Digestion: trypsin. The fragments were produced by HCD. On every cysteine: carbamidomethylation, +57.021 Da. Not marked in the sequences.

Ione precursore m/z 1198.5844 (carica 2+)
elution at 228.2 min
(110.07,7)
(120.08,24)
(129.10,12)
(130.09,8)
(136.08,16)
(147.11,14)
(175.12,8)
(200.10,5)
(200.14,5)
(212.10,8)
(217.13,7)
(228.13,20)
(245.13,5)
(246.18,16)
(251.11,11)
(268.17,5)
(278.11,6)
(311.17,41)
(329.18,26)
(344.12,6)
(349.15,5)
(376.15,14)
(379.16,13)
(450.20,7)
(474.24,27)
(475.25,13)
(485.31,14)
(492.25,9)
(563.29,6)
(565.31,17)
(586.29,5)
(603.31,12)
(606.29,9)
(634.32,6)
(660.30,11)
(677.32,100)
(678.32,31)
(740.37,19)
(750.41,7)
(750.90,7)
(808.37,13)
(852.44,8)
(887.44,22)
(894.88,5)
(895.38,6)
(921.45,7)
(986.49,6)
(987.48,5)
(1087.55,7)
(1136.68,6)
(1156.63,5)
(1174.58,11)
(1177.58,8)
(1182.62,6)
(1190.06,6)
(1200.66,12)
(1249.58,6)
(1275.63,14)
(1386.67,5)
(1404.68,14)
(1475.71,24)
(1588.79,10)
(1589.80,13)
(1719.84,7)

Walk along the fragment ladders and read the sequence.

Given a precursor m/z of 1198.5844 and a charge of 2+, the neutral mass equals 2395.154 Da.

Reading from the C-terminal end, the y series starts at water plus a proton (19.018):
y1 147.11: +128.09 = K
y2 246.18: +99.07 = V
y4 475.25: +229.07 = a gap that may be D + N (this step gives no order)
y5 603.31: +128.06 = Q
y6 740.37: +137.06 = H
y7 887.44: +147.07 = F
y8 986.49: +99.05 = V
y9 1087.55: +101.06 = T
y10 1174.58: +87.03 = S
y11 1275.63: +101.05 = T
y12 1404.68: +129.05 = E
y13 1475.71: +71.03 = A
y14 1588.79: +113.08 = L/I
y15 1719.84: +131.05 = M
The gap from the last y ion to the whole peptide (MH+) is 676.32, which corresponds to residues not identified by this step

Reading the b ions from the N-terminus, with a proton (1.007) as the start:
b2 228.13: +227.12 = a gap that may be A + R, or L/I + N, or Q + V (this step gives no order)
b3 329.18: +101.05 = T
b4 492.25: +163.07 = Y
b5 606.29: +114.04 = N
b6 677.32: +71.03 = A
b7 808.37: +131.05 = M
b8 921.45: +113.08 = L/I

So far the sequence reads {227.12}TYNAMLAETSTVFHQ{229.07}VK, with masses in place of the unread parts. L stands for leucine or isoleucine, which have the same mass.

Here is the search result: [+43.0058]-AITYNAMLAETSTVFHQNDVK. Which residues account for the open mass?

[+43.0058]-AI accounts for the 227.12 gap (calc. 227.127).
ND accounts for the 229.07 gap (calc. 229.070).
Peptide mass: 2395.148 Da (calculated).

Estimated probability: 0.99
Interpreted peaks:
  110.07 imm(H)
  120.08 imm(F)
  129.10 y1-H2O
  130.09 y1-NH3
  136.08 imm(Y)
  147.11 y1
  200.14 a2
  228.13 b2
  246.18 y2
  278.11 internal-YN
  311.17 b3-H2O
  329.18 b3
  349.15 internal-YNA
  379.16 internal-TYN
  450.20 internal-TYNA
  474.24 b4-H2O
  475.25 y4
  492.25 b4
  586.29 y5-NH3
  603.31 y5
  606.29 b5
  660.30 b6-NH3
  677.32 b6
  740.37 y6
  808.37 b7
  887.44 y7
  921.45 b8
  986.49 y8
  1087.55 y9
  1174.58 y10
  1190.06 prec-NH3++
  1275.63 y11
  1386.67 y12-H2O
  1404.68 y12
  1475.71 y13
  1588.79 y14
  1589.80 y14 13C
  1719.84 y15